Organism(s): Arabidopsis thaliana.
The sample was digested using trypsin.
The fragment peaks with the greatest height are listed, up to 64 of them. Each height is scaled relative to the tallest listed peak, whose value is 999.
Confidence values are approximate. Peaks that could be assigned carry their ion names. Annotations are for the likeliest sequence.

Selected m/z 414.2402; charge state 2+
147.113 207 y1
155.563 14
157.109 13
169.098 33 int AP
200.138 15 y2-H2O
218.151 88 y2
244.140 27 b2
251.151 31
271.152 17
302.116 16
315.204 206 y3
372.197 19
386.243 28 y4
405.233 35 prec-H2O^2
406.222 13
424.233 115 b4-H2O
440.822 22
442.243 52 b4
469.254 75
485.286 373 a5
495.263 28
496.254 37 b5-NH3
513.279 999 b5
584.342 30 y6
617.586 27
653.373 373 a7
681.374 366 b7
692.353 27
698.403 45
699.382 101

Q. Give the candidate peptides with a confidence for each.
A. RSPTAPAK (0.99)

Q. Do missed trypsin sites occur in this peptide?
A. 1 (after R1).

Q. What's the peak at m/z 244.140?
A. The peak at m/z 244.140 belongs to b2, i.e. the first 2 residues (RS), charge 1+.

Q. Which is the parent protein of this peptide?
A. Btz domain-containing protein (C24_LOCUS1577, A0A5S9UHV7), residues 256 to 263 (other genes whose proteins hold it: 6).

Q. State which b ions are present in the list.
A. b2, b4, b5 and b7.